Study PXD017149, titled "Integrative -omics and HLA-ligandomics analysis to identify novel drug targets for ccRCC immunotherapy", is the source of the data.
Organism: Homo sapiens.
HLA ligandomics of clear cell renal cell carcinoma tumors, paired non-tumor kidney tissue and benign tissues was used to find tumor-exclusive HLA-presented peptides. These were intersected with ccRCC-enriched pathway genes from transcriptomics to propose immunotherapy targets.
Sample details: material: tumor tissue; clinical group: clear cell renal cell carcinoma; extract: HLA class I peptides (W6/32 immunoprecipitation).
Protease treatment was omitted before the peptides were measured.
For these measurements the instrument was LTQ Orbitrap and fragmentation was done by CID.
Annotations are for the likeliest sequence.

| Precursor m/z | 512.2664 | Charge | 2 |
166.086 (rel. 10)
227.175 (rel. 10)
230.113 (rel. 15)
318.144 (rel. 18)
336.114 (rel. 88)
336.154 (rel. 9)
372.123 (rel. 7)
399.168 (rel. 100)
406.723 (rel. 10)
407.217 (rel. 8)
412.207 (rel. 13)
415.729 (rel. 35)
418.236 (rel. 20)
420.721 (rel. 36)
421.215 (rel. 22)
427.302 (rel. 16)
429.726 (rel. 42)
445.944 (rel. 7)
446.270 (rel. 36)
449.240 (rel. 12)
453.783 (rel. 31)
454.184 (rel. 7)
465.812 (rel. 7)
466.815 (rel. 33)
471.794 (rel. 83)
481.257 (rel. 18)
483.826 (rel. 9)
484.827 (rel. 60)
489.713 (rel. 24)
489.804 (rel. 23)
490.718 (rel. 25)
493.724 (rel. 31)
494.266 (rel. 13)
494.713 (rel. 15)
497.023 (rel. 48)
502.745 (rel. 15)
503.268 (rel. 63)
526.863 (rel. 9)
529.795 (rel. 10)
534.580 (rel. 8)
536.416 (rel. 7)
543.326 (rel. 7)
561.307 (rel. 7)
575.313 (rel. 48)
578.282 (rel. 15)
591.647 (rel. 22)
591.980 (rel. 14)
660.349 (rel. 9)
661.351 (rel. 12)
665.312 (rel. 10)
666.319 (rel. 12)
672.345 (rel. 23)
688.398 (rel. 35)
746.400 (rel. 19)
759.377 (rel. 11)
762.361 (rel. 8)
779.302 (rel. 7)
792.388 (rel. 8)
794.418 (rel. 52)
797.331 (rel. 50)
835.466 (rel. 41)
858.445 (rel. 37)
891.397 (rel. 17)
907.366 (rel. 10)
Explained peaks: y6 at 794.42, b7(2+) at 429.73, b7 at 858.45, b7-H2O(2+) at 420.72, b5 at 672.35, b7-NH3(2+) at 421.22, b2 at 230.11, y5 at 666.32, b6 at 759.38, y1 at 166.09
Potential peptides:
* TQKWQSVF 0.99
Elemental formula: C48H70N12O13
Calculated mass: 1022.5185 Da
Mass error: -0.3 ppm
Cleavages seen: 5 of 7
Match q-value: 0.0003
Taxon: Homo sapiens